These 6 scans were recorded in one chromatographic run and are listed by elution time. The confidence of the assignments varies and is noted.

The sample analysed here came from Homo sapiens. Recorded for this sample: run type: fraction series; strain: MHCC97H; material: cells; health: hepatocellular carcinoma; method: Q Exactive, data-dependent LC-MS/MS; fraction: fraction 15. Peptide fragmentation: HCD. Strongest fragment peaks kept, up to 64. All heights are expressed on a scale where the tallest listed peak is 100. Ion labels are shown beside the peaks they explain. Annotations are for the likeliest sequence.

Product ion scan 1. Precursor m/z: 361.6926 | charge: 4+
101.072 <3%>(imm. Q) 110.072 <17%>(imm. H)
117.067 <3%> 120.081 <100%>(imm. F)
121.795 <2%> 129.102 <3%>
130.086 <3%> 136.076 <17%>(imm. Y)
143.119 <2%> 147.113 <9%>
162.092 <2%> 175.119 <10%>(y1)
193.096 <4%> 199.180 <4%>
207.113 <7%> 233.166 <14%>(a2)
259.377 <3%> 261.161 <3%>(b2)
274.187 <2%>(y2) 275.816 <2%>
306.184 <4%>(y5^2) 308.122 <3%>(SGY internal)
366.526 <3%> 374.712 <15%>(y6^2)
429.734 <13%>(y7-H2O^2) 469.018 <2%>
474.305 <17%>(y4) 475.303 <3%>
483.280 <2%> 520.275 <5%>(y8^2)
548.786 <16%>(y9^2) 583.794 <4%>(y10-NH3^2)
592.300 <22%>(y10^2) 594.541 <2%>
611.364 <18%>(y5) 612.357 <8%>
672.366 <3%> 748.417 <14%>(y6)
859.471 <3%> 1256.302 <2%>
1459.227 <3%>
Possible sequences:
1. LFSGYQHHLSVR (high, 99%)
Precursor mass error: -0.4 ppm
Backbone bonds with an ion: 8 of 11

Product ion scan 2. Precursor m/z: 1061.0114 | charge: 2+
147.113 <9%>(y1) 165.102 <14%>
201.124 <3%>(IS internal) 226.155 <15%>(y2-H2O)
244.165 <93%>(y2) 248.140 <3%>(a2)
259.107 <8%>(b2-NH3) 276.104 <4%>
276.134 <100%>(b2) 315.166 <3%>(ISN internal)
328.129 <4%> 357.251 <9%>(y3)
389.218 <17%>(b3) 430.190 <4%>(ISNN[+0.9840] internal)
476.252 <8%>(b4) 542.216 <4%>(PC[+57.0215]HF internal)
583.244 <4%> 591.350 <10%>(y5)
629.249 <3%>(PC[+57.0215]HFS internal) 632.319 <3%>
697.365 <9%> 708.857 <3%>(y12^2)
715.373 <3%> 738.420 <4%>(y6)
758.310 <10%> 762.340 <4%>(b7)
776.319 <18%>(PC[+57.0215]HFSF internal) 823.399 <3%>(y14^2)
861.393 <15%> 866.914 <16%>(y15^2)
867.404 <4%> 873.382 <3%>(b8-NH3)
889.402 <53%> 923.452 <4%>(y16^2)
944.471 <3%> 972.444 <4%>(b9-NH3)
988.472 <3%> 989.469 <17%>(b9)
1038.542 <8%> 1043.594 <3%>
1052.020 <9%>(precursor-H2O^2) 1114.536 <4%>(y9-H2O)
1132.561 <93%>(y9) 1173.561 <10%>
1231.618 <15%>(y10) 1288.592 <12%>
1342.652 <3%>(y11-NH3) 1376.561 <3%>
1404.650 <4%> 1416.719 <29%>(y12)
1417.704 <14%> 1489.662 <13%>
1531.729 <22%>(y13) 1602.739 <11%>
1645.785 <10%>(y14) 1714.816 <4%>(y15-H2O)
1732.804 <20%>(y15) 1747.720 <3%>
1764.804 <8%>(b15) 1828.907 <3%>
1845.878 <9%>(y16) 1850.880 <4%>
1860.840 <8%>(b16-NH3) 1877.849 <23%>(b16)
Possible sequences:
1. FQISNN[+0.9840]GQVPC[+57.0215]HFSFIPK (high, 99%)
Precursor mass error: -3.2 ppm
Backbone bonds with an ion: 13 of 17

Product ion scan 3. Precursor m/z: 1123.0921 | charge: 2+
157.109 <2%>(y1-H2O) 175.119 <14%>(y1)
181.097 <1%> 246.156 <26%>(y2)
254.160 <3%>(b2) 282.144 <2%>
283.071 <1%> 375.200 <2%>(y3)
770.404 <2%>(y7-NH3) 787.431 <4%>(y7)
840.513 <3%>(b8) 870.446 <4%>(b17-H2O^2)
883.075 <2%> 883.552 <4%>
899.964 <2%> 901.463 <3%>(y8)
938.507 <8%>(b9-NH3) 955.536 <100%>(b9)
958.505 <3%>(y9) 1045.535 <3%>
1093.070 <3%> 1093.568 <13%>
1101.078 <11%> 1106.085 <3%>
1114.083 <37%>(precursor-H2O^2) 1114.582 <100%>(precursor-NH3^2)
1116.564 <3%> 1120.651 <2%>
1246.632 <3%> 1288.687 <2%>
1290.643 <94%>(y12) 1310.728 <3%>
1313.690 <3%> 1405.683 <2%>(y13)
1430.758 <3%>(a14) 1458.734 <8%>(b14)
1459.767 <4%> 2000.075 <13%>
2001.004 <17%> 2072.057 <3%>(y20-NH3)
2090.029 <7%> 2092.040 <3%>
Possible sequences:
1. RPVGGFLLDGFQGNPTTLEAR (fairly high, 90%)
Precursor mass error: +2.0 ppm
Backbone bonds with an ion: 9 of 20

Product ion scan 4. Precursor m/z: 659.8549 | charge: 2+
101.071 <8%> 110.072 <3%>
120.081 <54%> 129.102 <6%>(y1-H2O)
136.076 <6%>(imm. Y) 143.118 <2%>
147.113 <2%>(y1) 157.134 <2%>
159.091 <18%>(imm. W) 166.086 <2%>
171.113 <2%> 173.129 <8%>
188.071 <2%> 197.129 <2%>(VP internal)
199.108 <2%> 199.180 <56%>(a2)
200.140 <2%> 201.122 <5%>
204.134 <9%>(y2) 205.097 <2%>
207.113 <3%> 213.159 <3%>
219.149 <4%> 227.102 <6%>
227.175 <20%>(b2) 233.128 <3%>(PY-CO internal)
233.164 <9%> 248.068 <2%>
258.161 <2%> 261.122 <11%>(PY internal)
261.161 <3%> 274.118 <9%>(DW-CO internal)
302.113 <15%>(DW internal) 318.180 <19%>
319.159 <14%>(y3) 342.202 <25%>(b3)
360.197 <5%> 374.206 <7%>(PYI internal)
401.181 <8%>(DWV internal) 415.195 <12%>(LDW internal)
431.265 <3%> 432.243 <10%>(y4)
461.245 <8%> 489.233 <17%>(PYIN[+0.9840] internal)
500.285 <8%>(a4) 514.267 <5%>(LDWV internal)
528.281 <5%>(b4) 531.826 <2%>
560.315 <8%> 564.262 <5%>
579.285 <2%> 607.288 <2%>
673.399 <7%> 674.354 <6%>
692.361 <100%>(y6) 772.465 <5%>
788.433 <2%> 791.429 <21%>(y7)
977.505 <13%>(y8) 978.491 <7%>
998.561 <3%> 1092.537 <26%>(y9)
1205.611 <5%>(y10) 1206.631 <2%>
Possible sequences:
1. ILDWVPYIN[+0.9840]GK (high, 99%)
Precursor mass error: -1.2 ppm
Backbone bonds with an ion: 9 of 10

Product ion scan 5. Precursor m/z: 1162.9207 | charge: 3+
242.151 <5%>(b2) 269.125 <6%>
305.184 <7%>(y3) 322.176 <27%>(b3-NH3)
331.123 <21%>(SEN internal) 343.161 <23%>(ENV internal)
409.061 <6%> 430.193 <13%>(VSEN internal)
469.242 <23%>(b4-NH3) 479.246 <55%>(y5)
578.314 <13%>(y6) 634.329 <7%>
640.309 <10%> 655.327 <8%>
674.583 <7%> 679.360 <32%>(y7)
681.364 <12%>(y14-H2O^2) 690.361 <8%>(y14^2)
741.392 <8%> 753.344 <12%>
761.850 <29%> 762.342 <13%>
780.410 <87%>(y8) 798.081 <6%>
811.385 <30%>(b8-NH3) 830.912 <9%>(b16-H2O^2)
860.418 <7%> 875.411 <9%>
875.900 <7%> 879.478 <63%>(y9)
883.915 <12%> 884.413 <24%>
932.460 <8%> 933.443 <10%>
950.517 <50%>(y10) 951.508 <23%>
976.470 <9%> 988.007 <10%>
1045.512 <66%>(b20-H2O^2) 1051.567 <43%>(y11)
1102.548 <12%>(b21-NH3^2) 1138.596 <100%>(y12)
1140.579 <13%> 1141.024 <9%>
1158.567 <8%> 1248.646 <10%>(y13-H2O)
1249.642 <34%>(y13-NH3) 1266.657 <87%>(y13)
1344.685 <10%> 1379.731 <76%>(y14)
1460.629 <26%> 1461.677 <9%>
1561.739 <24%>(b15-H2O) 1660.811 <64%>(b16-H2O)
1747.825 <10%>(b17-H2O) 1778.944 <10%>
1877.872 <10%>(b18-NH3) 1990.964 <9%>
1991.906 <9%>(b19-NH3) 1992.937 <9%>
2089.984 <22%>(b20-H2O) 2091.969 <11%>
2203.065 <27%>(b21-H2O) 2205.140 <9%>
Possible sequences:
1. QIPFPSGTPLHAN[+0.9840]SMVSENVIQSTAVTTVSSGTK (low, 55%)
2. Q[+0.9840]IPFPSGTPLHANSMVSENVIQSTAVTTVSSGTK (very low, 15%)
3. QIPFPSGTPLHANSMVSEN[+0.9840]VIQSTAVTTVSSGTK (very low, 10%)
4. QIPFPSGTPLHANSMVSENVIQSTAVTTVSSGTK isolated at M+1 (very low, 10%)

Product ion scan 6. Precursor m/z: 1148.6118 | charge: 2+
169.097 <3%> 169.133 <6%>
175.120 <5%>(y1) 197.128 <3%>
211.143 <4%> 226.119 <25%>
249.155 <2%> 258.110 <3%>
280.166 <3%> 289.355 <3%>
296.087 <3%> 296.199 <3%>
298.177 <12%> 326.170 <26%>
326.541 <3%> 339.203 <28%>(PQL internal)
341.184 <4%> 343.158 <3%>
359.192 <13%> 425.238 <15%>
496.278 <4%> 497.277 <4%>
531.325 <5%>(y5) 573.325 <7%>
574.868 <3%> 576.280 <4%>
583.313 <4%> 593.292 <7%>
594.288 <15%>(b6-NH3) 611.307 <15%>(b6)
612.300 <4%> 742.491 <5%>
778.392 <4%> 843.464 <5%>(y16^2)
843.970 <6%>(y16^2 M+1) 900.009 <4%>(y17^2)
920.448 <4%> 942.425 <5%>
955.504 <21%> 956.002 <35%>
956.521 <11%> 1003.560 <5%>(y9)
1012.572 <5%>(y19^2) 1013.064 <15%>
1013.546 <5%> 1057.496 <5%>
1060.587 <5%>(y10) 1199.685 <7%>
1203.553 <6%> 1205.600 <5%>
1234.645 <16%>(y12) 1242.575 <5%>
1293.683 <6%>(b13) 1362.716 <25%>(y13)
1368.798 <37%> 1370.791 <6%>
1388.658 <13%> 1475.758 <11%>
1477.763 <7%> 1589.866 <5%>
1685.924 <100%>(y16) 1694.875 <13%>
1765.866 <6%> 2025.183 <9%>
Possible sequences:
1. NSAPQLPLLQSSGPFVEGSIVR (fairly high, 90%)
Precursor mass error: -5.8 ppm
Backbone bonds with an ion: 9 of 21